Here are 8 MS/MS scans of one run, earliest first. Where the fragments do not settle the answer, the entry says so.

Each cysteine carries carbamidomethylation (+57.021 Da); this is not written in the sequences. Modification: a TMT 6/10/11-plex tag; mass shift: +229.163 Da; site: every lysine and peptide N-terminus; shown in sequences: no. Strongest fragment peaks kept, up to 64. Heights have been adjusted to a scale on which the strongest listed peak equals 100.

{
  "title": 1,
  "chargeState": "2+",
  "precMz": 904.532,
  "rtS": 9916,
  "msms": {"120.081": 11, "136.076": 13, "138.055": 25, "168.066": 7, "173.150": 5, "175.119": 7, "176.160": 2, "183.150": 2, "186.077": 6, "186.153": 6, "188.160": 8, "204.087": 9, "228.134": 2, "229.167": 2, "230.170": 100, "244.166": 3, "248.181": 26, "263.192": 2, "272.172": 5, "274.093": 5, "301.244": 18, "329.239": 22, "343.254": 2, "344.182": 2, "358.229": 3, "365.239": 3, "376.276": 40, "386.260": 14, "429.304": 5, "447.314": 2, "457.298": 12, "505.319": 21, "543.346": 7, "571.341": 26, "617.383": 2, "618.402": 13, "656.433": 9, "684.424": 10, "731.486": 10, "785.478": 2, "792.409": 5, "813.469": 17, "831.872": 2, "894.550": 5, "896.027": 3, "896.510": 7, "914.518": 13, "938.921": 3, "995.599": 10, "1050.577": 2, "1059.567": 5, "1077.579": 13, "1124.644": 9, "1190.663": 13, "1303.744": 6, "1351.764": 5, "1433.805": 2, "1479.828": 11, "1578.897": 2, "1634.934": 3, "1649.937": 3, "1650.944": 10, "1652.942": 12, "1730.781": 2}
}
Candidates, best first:
1) VGANIETYLLEK (0.99)
Explained intensity: 70%
Peak assignments: intact tag = 230.170, y1 = 376.276, b4 = 571.341, b1 = 329.239, y2 = 505.319, a1 = 301.244, b6 = 813.469, b2 = 386.260, b7 = 914.518, b9 = 1190.663, b8 = 1077.579, y3 = 618.402, Y immonium = 136.076, b3 = 457.298, y11 = 1479.828, b5 = 684.424, y6 = 995.599, y4 = 731.486, y7 = 1124.644, a5 = 656.433, a4 = 543.346, b7-H2O = 896.510, b10 = 1303.744, y5 = 894.550, b8-H2O = 1059.567, y9 = 1351.764, a3 = 429.304, p-NH3++ = 896.027, int(IET) = 344.182, int(NI) = 228.134, a6 = 785.478

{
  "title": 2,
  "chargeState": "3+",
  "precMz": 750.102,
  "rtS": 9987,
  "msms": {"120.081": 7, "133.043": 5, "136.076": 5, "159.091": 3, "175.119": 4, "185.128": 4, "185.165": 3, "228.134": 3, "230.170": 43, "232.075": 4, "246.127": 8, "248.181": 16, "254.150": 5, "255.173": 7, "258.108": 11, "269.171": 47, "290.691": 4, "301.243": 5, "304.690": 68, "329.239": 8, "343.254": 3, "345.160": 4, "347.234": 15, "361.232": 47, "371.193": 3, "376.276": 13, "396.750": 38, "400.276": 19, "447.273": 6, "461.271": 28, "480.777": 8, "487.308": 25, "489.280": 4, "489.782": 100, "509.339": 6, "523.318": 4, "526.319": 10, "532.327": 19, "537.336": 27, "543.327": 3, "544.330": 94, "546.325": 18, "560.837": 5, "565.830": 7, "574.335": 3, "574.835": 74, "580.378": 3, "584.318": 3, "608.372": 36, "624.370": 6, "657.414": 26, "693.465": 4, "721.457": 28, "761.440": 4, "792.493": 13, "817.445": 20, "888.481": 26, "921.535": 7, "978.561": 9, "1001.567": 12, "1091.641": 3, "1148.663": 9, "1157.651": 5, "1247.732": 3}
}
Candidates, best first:
1) VAHALAEGLGVIACIGE(-18.01)K (0.90)
Explained intensity: 88%
Peak assignments: b8++ = 489.782, y3 = 544.330, b10++ = 574.835, b4++ = 304.690, b3++ = 269.171, b5++ = 361.232, intact tag = 230.170, b6++ = 396.750, b4 = 608.372, b5 = 721.457, b7++ = 461.271, b3 = 537.336, y6 = 888.481, y4 = 657.414, y2 = 487.308, y5 = 817.445, b2 = 400.276, b9++ = 546.325, y1 = 376.276, b6 = 792.493, y7 = 1001.567, int(AEG) = 258.108, y3-H2O = 526.319, b10 = 1148.663, b8 = 978.561, b1 = 329.239, b8-H2O++ = 480.777, b7 = 921.535, b10-H2O++ = 565.830, a3 = 509.339, b11++ = 624.370, y9 = 1157.651, C(cam) immonium = 133.043, a1 = 301.243, int(AL) = 185.128, int(IAC) = 345.160, int(AC) = 232.075, a5 = 693.465, a4 = 580.378, int(LAEG) = 371.193, b9 = 1091.641, int(GLG) = 228.134, b11 = 1247.732

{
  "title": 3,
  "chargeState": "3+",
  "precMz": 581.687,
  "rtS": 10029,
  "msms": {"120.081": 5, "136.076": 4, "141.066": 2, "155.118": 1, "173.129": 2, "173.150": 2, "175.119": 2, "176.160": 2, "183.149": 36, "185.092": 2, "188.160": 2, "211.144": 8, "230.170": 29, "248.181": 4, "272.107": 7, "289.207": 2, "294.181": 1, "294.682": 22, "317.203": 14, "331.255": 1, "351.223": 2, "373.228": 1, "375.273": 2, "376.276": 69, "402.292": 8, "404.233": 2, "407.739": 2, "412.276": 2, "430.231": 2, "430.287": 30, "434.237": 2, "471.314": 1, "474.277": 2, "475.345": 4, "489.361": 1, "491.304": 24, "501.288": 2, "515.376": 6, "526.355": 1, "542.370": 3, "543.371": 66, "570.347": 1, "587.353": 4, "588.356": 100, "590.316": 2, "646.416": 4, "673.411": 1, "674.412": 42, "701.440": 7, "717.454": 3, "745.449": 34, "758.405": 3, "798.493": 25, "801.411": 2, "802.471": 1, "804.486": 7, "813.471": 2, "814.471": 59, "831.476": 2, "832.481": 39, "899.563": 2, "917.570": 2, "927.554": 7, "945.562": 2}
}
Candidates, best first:
1) SILMASIPLPDK (0.99)
Explained intensity: 89%
Peak assignments: y3 = 588.356, y1 = 376.276, b3 = 543.371, b6-H2O = 814.471, b4 = 674.412, b6 = 832.481, int(IP-CO) = 183.149, b5 = 745.449, b2 = 430.287, intact tag = 230.170, y5 = 798.493, y2 = 491.304, y3++ = 294.682, b1 = 317.203, int(IP) = 211.144, a2 = 402.292, b7-H2O = 927.554, a6 = 804.486, y4 = 701.440, a3 = 515.376, a4 = 646.416, a5 = 717.454, a1 = 289.207, b7 = 945.562, a7 = 917.570, b2-H2O = 412.276, y2-NH3 = 474.277, y4++ = 351.223, y3-H2O = 570.347

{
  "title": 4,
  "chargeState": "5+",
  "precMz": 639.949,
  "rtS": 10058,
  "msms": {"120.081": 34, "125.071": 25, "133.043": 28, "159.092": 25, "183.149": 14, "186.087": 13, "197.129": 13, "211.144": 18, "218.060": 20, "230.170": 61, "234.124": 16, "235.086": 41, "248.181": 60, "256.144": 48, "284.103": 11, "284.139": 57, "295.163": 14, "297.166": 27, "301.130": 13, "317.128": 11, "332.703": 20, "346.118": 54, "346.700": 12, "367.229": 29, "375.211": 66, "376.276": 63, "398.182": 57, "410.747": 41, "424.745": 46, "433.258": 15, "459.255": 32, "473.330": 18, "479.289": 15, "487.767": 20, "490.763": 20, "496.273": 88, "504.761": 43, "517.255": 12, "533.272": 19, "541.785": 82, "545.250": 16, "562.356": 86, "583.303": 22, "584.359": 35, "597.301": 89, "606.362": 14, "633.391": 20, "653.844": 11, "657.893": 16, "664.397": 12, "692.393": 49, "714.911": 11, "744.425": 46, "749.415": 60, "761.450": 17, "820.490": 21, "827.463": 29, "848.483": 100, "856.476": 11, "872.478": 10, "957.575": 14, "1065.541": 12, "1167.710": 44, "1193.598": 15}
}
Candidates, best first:
1) HEPVGVCGQIIPWNFPLLM(+15.99)QAWK via the M+1 peak (0.80)
2) HEPVGVCGQIIPWNFP(+15.99)LLMQAWK via the M+1 peak (0.05)
3) HEPVGVCGQIIP(+15.99)WNFPLLMQAWK via the M+1 peak (0.05)
Same sequence; the site is what is uncertain.
Peak assignments for the first candidate: b6 = 848.483, b9++ = 597.301, b2 = 496.273, y2 = 562.356, b5++ = 375.211, y1 = 376.276, intact tag = 230.170, b5 = 749.415, int(PW) = 284.139, int(PWN) = 398.182, int(CGQ) = 346.118, b4 = 692.393, int(PW-CO) = 256.144, b6++ = 424.745, y4-NH3 = 744.425, y8-CH4SO = 1167.710, b7++ = 504.761, F immonium = 120.081, b1 = 367.229, C(cam) immonium = 133.043, b3++ = 297.166, W immonium = 159.092, a6 = 820.490, y3 = 633.391, int(CG) = 218.060, b8++ = 533.272, int(IP) = 211.144, y4 = 761.450, int(PWNF) = 545.250, b9 = 1193.598, y6-CH4SO = 957.575, int(IP-CO) = 183.149, int(GQ) = 186.087, int(PV) = 197.129, int(WN) = 301.130, b4++ = 346.700, a4 = 664.397, b8 = 1065.541, b10++ = 653.844, int(GVC) = 317.128

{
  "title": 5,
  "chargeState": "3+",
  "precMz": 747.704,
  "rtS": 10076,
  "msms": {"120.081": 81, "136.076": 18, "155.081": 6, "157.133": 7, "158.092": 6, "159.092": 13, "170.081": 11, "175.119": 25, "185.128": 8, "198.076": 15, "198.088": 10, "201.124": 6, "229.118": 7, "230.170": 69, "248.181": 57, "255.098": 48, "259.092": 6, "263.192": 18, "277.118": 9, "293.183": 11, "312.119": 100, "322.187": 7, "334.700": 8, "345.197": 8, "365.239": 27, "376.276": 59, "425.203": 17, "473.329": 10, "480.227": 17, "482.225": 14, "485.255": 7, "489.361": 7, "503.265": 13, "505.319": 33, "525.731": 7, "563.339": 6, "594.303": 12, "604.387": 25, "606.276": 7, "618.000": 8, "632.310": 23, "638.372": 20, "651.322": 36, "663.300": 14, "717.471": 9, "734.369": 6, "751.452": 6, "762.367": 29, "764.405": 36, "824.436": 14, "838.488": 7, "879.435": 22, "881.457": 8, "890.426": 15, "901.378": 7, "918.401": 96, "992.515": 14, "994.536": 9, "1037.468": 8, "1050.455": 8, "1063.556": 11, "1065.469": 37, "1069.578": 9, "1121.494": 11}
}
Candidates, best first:
1) DGTENGDFLALDLGGTNFR (0.99)
Explained intensity: 40%
Peak assignments: b7 = 918.401, F immonium = 120.081, intact tag = 230.170, b8 = 1065.469, y7 = 764.405, y6 = 651.322, y1 = 175.119, b4 = 632.310, y8 = 879.435, y9 = 992.515, b3 = 503.265, y5 = 594.303, y10 = 1063.556, b1 = 345.197, a8 = 1037.468, y2 = 322.187, b7-NH3 = 901.378, b3-H2O = 485.255, y1-NH3 = 158.092

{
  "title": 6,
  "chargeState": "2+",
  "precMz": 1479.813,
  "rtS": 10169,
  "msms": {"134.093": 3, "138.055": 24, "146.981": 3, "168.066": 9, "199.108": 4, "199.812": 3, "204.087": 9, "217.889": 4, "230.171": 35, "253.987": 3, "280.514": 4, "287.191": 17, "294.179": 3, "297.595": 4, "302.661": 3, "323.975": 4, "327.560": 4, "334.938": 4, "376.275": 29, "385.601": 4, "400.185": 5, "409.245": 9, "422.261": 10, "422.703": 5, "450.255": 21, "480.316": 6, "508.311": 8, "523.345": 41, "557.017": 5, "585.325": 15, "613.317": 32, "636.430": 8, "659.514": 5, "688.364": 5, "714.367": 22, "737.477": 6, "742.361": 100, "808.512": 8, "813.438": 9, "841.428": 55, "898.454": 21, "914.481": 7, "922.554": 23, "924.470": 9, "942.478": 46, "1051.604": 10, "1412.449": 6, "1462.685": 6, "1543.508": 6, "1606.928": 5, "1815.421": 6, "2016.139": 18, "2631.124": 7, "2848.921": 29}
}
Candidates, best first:
1) GYYEVTPPTLVQTQVEGGATLFK via the M+2 peak (0.98)
Explained intensity: 70%
Peak assignments: b4 = 742.361, b5 = 841.428, b6 = 942.478, y2 = 523.345, intact tag = 230.171, b3 = 613.317, y1 = 376.275, y7 = 922.554, a4 = 714.367, b2 = 450.255, b1 = 287.191, a3 = 585.325, a2 = 422.261, y8 = 1051.604, a5 = 813.438, b6-H2O = 924.470, int(PPTL) = 409.245, y3 = 636.430, int(PPTLV) = 508.311, y5 = 808.512, a6 = 914.481, y4 = 737.477, int(TP) = 199.108

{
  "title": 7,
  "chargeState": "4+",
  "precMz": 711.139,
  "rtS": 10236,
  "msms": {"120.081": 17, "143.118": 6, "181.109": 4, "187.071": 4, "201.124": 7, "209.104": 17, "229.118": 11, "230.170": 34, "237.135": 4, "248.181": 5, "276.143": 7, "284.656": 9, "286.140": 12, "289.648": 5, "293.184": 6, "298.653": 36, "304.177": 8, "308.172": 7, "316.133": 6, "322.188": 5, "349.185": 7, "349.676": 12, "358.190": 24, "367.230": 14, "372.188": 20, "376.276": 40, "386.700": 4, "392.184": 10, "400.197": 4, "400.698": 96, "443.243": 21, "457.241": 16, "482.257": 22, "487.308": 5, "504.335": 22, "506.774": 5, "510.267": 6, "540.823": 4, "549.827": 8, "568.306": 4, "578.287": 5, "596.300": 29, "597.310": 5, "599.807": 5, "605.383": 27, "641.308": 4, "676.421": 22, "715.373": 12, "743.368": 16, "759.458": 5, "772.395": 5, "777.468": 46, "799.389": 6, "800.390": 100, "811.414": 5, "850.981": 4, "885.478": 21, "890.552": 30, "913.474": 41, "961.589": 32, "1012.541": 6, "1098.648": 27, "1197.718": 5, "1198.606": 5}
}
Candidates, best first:
1) HDNFGIVEGLMTTVHAITATQK (0.99)
Explained intensity: 86%
Peak assignments: b5 = 800.390, b5++ = 400.698, y5 = 777.468, b6 = 913.474, y1 = 376.276, b3++ = 298.653, intact tag = 230.170, y7 = 961.589, y6 = 890.552, b3 = 596.300, y8 = 1098.648, y3 = 605.383, b2 = 482.257, y2 = 504.335, y4 = 676.421, a6 = 885.478, b4++ = 372.188, int(HA) = 209.104, F immonium = 120.081, b4 = 743.368, b6++ = 457.241, b1 = 367.230, a4 = 715.373, int(VEG) = 286.140, int(VE) = 229.118, b5-NH3++ = 392.184, y8++ = 549.827, int(TV) = 201.124, int(VHA) = 308.172, b7 = 1012.541, b12++ = 772.395, b3-H2O++ = 289.648, b9++ = 599.807, int(HAI) = 322.188, b9 = 1198.606, y5-H2O = 759.458, b3-H2O = 578.287, b7++ = 506.774, y2-NH3 = 487.308, y9 = 1197.718, int(VH) = 237.135, int(EG) = 187.071, y14++ = 850.981, y8-H2O++ = 540.823, int(HA-CO) = 181.109, a3 = 568.306

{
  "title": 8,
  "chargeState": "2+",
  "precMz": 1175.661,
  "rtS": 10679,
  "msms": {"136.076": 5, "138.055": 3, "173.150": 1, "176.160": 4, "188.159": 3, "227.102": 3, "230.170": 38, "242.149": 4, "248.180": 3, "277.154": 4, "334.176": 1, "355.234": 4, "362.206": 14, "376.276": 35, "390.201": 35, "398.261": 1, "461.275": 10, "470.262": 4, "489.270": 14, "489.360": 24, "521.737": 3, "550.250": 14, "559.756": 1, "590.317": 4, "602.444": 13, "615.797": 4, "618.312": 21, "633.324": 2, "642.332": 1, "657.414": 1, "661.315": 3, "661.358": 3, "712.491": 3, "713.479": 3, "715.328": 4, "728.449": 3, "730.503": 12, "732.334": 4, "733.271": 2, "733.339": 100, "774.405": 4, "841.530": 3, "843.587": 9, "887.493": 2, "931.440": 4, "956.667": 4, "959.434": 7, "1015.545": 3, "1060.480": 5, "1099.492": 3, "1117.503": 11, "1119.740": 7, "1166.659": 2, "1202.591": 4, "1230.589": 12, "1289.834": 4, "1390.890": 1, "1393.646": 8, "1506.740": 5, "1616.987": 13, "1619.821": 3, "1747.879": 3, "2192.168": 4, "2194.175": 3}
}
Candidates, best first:
1) CVEDPETGLYLLQIIK via the M+1 peak (0.99)
Explained intensity: 85%
Peak assignments: b4 = 733.339, intact tag = 230.170, b1 = 390.201, y1 = 376.276, y2 = 489.360, b3 = 618.312, a1 = 362.206, b2 = 489.270, y3 = 602.444, y12 = 1616.987, y4 = 730.503, b9 = 1230.589, b8 = 1117.503, a2 = 461.275, y5 = 843.587, b10 = 1393.646, b6 = 959.434, y7 = 1119.740, b7 = 1060.480, b11 = 1506.740, Y immonium = 136.076, int(LY) = 277.154, y6 = 956.667, int(LQ) = 242.149, a3 = 590.317, y9 = 1289.834, int(LLQ) = 355.234, a9 = 1202.591, a6 = 931.440, b4-H2O = 715.328, int(PETGLY) = 661.315, y4-NH3 = 713.479, b12 = 1619.821, b13 = 1747.879, int(PE) = 227.102, b8-H2O = 1099.492, y4-H2O = 712.491, int(GLY) = 334.176, y10 = 1390.890

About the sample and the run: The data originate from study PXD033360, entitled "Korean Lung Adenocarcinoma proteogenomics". The sample comes from Homo sapiens. Recorded for this sample: material: lung tissue; clinical group: never-smoker lung adenocarcinoma without EGFR or ALK alteration; extract: tryptic peptides, high-pH reversed-phase fraction, global proteome; fraction: 2. Proteolysis was carried out with trypsin. Mass spectrometer Q Exactive, fragmentation HCD.